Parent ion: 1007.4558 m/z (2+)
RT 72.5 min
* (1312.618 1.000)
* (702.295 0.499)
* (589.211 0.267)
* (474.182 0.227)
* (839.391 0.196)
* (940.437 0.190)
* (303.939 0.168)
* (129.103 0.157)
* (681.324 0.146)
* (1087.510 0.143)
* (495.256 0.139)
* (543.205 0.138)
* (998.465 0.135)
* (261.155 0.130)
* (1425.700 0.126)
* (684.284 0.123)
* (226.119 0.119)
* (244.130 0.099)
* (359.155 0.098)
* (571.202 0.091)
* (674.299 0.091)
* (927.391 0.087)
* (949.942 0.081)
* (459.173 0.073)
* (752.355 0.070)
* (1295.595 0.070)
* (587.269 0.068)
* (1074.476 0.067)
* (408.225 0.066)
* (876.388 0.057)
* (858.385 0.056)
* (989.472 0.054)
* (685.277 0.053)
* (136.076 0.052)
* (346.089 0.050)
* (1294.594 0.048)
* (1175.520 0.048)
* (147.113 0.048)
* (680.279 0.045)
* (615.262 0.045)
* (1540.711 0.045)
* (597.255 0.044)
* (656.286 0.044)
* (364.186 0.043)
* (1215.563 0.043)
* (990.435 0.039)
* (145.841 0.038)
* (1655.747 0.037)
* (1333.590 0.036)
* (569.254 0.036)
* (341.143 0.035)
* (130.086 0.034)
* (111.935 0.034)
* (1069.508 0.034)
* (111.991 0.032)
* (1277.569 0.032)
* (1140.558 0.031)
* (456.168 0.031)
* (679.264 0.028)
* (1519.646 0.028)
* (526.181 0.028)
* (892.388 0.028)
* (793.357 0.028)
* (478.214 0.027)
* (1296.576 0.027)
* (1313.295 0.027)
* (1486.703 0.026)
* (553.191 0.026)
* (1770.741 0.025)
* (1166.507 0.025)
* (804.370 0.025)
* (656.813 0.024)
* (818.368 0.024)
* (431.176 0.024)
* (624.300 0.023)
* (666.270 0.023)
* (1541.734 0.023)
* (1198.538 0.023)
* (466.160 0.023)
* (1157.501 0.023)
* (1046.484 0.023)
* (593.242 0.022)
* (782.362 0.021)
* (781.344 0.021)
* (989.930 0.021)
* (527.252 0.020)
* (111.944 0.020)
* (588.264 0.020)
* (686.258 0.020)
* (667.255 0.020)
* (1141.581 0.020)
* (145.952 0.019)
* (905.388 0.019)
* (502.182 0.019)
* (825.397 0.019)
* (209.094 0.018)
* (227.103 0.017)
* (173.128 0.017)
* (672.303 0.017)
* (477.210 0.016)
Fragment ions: 1312.618: y12, 702.295: b6, 589.211: b5, 474.182: b4, 839.391: y8, 940.437: y9, 129.103: y1-H2O, 681.324: y6, 1087.510: y10, 495.256: y4, 261.155: y2, 1425.700: y13, 684.284: b6-H2O, 226.119: b2-H2O, 244.130: b2, 359.155: b3, 571.202: b5-H2O, 674.299: a6, 949.942: y17²⁺, 459.173: internal DDDL, 752.355: y7, 1295.595: y12-NH3, 1074.476: b9, 408.225: y3, 346.089: internal DDD, 1294.594: y12-H2O, 1175.520: b10, 147.113: y1, 1540.711: y14, 1215.563: y11, 1655.747: y15, 1333.590: b12, 341.143: b3-H2O, 130.086: y1-NH3, 456.168: b4-H2O, 1519.646: b14, 656.813: y12²⁺, 624.300: y5, 1198.538: y11-NH3, 1157.501: b10-H2O, 1046.484: a9, 781.344: b7-H2O, 588.264: b10²⁺, 227.103: b2-NH3
Candidates, best first:
* DKDDDLPQFTSAGESFNK, confident, 99%
Bonds covered: 17 of 17 | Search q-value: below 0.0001 | Taxon: Mus musculus | Neutral mass: 2012.897 Da

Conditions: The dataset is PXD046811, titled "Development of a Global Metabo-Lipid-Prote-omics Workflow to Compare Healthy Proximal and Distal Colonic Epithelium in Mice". Source species: Mus musculus. Conditions of this sample: genotype: wild type; health: healthy. Proteins were proteolysed with trypsin. The spectra come from Q Exactive HF-X, and fragmentation was by HCD.